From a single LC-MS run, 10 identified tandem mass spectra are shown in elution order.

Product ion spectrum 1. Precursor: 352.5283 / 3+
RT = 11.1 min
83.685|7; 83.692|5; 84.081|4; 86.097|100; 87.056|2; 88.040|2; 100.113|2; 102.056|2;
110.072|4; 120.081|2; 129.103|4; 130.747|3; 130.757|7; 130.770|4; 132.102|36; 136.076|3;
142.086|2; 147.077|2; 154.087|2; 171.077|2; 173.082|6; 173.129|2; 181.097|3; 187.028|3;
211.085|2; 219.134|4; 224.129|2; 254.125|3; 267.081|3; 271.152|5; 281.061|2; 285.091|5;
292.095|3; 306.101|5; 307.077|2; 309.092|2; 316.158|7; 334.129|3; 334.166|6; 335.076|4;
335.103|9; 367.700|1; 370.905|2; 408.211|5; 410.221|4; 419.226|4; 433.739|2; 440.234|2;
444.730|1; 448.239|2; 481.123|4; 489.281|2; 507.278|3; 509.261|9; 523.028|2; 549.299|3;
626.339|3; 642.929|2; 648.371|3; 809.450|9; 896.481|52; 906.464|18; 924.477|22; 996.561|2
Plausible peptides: {"NRHVRSSSL": "99%"}
Fragment assignments:
| m/z | ion |
|---|---|
| 86.097 | imm. L/I |
| 896.481 | a8 |
| 132.102 | y1 |
| 924.477 | b8 |
| 906.464 | b8-H2O |
| 271.152 | b2 |
| 408.211 | b3 |
| 419.226 | b7 2+ |
| 110.072 | imm. H |
| 410.221 | b7-H2O 2+ |
| 219.134 | y2 |
| 648.371 | y6 |
| 254.125 | b2-NH3 |
| 507.278 | b4 |
| 549.299 | y5 |
| 87.056 | a1 |

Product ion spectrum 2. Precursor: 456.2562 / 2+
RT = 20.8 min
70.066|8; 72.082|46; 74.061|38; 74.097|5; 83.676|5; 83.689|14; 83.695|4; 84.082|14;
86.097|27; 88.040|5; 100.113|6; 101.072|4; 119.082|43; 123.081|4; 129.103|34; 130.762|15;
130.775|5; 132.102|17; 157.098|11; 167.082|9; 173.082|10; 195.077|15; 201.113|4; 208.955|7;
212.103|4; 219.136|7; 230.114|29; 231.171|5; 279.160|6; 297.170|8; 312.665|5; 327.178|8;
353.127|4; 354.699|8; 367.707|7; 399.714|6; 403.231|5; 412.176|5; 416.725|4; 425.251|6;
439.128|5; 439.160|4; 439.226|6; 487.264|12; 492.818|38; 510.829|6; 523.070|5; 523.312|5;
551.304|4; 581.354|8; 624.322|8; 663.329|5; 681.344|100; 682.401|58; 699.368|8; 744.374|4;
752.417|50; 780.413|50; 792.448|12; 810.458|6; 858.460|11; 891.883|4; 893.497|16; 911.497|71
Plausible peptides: {"TQTRHGVL": "99%"}
Fragment assignments:
| m/z | ion |
|---|---|
| 681.344 | b6 |
| 682.401 | y6 |
| 780.413 | b7 |
| 752.417 | a7 |
| 72.082 | imm. V |
| 74.061 | a1 |
| 129.103 | int GV-CO |
| 230.114 | b2 |
| 86.097 | imm. L/I |
| 132.102 | y1 |
| 792.448 | y7-H2O |
| 487.264 | b4 |
| 157.098 | int GV |
| 624.322 | b5 |
| 581.354 | y5 |
| 425.251 | y4 |
| 810.458 | y7 |
| 231.171 | y2 |
| 312.665 | b5 2+ |
| 663.329 | b6-H2O |
| 101.072 | imm. Q |
| 212.103 | b2-H2O |

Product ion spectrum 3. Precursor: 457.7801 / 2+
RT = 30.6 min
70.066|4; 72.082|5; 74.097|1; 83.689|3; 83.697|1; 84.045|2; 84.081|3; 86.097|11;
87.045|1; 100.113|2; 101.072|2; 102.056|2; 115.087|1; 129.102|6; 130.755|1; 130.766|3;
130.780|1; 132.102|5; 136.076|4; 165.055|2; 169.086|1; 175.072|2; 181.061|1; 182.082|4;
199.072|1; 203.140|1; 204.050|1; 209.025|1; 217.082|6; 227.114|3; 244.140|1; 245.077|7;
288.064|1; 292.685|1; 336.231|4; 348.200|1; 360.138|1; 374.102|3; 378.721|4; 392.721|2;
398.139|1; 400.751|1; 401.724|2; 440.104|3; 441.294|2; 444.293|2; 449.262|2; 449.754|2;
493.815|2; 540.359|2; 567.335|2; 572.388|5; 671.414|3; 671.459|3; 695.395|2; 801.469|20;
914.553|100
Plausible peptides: {"SRALRQAL": "90%"}
Fragment assignments:
| m/z | ion |
|---|---|
| 914.553 | parent |
| 86.097 | imm. L/I |
| 132.102 | y1 |
| 671.414 | y6 |
| 227.114 | b2-NH3 |
| 84.045 | imm. Q-NH3 |
| 695.395 | b6-NH3 |
| 101.072 | imm. Q |
| 449.262 | parent-NH3 2+ |
| 567.335 | b5-NH3 |
| 292.685 | b5 2+ |
| 244.140 | b2 |
| 203.140 | y2 |
| 348.200 | b6-NH3 2+ |

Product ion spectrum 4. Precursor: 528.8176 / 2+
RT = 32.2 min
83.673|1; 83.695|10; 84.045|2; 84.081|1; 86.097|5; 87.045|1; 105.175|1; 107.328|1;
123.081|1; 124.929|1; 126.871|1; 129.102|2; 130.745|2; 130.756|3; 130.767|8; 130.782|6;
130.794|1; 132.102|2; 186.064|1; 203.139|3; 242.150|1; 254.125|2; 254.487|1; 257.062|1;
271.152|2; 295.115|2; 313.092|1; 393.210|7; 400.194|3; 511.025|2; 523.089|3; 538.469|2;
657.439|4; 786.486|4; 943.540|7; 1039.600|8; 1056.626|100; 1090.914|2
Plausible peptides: {"NREKRGLAL": "85%"}
Fragment assignments:
| m/z | ion |
|---|---|
| 1056.626 | parent |
| 86.097 | imm. L/I |
| 657.439 | y6 |
| 786.486 | y7 |
| 400.194 | b3 |
| 203.139 | y2 |
| 271.152 | b2 |
| 254.125 | b2-NH3 |
| 84.045 | imm. E-H2O |
| 132.102 | y1 |
| 84.081 | imm. K-NH3 |

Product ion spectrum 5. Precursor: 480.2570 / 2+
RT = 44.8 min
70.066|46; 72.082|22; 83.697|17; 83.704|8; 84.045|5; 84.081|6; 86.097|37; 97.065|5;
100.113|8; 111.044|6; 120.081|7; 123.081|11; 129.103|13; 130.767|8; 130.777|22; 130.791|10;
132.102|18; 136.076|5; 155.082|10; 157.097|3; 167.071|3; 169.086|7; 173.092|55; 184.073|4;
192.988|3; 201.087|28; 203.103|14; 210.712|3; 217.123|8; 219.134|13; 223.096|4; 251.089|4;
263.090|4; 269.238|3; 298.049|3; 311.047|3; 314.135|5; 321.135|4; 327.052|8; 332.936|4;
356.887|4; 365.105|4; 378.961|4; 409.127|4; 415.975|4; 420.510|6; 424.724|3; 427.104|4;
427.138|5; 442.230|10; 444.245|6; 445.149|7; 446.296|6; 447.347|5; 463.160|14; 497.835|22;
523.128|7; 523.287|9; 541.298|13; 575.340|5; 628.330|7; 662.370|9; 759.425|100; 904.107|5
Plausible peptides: {"AEPSEKVSL": "99%"}
Fragment assignments:
| m/z | ion |
|---|---|
| 759.425 | y7 |
| 173.092 | a2 |
| 70.066 | imm. P |
| 86.097 | imm. L/I |
| 201.087 | b2 |
| 72.082 | imm. V |
| 132.102 | y1 |
| 219.134 | y2 |
| 541.298 | int PSEKV |
| 442.230 | int PSEK |
| 662.370 | y6 |
| 628.330 | int PSEKVS |
| 444.245 | int SEKV |
| 446.296 | y4 |
| 84.081 | imm. K-NH3 |
| 575.340 | y5 |
| 314.135 | int EPS |
| 84.045 | imm. E-H2O |

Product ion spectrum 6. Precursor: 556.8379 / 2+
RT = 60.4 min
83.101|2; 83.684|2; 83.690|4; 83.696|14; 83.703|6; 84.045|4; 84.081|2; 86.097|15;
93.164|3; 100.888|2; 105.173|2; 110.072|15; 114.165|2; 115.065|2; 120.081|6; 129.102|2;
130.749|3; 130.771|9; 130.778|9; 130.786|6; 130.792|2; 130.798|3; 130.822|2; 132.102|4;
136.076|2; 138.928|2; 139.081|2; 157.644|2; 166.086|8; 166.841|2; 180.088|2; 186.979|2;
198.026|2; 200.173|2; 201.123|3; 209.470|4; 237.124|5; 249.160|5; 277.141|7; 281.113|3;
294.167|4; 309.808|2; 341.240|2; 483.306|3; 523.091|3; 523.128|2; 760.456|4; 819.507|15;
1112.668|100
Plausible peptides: {"HRLTRLVAF": "90%"}
Fragment assignments:
| m/z | ion |
|---|---|
| 1112.668 | parent |
| 110.072 | imm. H |
| 86.097 | imm. L/I |
| 819.507 | y7 |
| 166.086 | y1 |
| 277.141 | b2-NH3 |
| 120.081 | imm. F |
| 237.124 | y2 |
| 294.167 | b2 |
| 760.456 | b6-NH3 |

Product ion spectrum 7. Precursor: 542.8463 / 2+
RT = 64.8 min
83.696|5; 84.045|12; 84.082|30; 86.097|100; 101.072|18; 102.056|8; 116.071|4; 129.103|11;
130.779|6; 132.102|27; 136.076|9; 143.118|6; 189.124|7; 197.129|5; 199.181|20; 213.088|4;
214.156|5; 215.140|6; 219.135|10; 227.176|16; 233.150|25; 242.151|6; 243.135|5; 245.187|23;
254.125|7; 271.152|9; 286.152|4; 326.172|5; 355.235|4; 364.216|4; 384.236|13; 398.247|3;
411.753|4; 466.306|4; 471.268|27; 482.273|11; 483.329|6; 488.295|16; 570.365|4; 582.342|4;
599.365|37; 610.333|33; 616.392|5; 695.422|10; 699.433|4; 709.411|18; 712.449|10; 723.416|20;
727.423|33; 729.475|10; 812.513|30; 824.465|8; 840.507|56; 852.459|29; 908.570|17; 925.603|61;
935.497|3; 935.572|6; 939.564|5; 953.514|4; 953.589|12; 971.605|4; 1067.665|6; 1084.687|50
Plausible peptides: {"NRLSKQLLL": "99%"}
Fragment assignments:
| m/z | ion |
|---|---|
| 86.097 | imm. L/I |
| 925.603 | a8 |
| 840.507 | b7 |
| 1084.687 | parent |
| 599.365 | b5 |
| 727.423 | b6 |
| 84.082 | imm. K-NH3 |
| 812.513 | a7 |
| 471.268 | b4 |
| 132.102 | y1 |
| 245.187 | y2 |
| 101.072 | imm. Q |
| 709.411 | b6-H2O |
| 227.176 | y2-H2O |
| 384.236 | b3 |
| 84.045 | imm. Q-NH3 |
| 953.589 | b8 |
| 271.152 | b2 |
| 254.125 | b2-NH3 |
| 483.329 | int KQLL |
| 699.433 | a6 |
| 355.235 | int QLL |
| 582.342 | b5-NH3 |
| 364.216 | b6 2+ |
| 411.753 | b7-H2O 2+ |

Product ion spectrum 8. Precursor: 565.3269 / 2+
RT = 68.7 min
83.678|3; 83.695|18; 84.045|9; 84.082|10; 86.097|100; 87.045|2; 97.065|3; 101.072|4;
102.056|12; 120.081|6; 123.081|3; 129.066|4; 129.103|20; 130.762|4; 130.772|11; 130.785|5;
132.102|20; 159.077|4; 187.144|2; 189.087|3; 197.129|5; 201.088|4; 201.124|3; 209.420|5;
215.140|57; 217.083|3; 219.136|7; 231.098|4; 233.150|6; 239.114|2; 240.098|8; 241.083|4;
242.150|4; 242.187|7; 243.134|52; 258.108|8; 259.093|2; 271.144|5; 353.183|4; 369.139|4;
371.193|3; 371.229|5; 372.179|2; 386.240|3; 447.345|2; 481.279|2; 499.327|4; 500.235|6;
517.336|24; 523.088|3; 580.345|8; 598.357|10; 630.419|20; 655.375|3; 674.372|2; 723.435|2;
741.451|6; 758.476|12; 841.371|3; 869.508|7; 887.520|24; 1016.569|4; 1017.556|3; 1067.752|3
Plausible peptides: {"LEEQLKVGTL": "99%"}
Fragment assignments:
| m/z | ion |
|---|---|
| 86.097 | imm. L/I |
| 215.140 | a2 |
| 243.134 | b2 |
| 887.520 | y8 |
| 517.336 | y5 |
| 132.102 | y1 |
| 630.419 | y6 |
| 758.476 | y7 |
| 102.056 | imm. E |
| 84.082 | imm. K-NH3 |
| 84.045 | imm. E-H2O |
| 240.098 | int EQ-H2O |
| 258.108 | int EQ |
| 869.508 | y8-H2O |
| 242.187 | int LK |
| 741.451 | y7-NH3 |
| 500.235 | b4 |
| 233.150 | y2 |
| 371.229 | y4-H2O |
| 101.072 | imm. Q |
| 1016.569 | y9 |
| 159.077 | int GT |
| 499.327 | y5-H2O |
| 242.150 | int QL |
| 353.183 | int EQL-H2O |
| 241.083 | int EE-H2O |
| 231.098 | int EE-CO |
| 371.193 | int EQL |
| 386.240 | int KVGT |
| 372.179 | b3 |
| 259.093 | int EE |

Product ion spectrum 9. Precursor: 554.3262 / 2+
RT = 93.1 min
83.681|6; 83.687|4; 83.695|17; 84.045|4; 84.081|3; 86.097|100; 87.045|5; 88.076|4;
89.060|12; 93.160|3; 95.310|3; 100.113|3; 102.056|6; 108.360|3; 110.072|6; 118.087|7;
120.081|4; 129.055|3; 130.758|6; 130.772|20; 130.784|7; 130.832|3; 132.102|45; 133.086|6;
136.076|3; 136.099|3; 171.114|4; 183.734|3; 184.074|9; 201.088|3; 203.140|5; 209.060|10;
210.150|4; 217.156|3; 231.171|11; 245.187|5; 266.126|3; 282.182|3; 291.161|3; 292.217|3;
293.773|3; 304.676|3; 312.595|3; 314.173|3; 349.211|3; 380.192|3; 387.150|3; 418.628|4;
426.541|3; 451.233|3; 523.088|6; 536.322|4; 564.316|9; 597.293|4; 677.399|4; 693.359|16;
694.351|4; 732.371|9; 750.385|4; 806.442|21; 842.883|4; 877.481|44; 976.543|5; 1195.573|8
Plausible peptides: {"AEILHEIAVL": "95%"}
Fragment assignments:
| m/z | ion |
|---|---|
| 86.097 | imm. L/I |
| 132.102 | y1 |
| 877.481 | b8 |
| 806.442 | b7 |
| 693.359 | b6 |
| 231.171 | y2 |
| 564.316 | b5 |
| 110.072 | imm. H |
| 102.056 | imm. E |
| 976.543 | b9 |
| 536.322 | a5 |
| 84.045 | imm. E-H2O |
| 171.114 | int AV |
| 451.233 | int HEIA |
| 380.192 | int LHE |
| 314.173 | b3 |
| 201.088 | b2 |

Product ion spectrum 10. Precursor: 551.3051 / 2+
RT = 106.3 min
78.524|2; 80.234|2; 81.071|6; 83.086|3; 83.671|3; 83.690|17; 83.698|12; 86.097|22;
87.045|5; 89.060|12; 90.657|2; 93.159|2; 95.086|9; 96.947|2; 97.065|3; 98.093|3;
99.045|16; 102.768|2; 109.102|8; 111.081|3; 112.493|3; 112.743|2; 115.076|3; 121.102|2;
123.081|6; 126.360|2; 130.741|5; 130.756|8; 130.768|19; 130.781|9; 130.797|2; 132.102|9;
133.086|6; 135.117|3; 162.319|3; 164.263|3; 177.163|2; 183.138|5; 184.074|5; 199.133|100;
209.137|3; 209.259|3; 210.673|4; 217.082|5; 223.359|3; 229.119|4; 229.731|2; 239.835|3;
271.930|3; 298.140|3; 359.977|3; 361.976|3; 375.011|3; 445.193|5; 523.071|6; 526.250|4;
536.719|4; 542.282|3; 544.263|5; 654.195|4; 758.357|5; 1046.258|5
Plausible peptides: {"SEVEVVDLVL": "90%"}
Fragment assignments:
| m/z | ion |
|---|---|
| 86.097 | imm. L/I |
| 132.102 | y1 |
| 544.263 | b5 |
| 445.193 | b4 |
| 758.357 | b7 |
| 217.082 | b2 |
| 526.250 | b5-H2O |
| 298.140 | b3-H2O |

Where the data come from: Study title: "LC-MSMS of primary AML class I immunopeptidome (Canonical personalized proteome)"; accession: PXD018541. Sample organism: Homo sapiens. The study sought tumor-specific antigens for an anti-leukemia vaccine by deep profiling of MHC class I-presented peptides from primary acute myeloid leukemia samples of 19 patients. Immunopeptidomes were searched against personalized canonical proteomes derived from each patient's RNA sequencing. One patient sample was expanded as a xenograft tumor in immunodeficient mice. Sample details: material: leukemic blasts; clinical group: acute myeloid leukemia; extract: MHC class I peptides. Digestion protocol: none (no protease). Recorded on Q Exactive HF.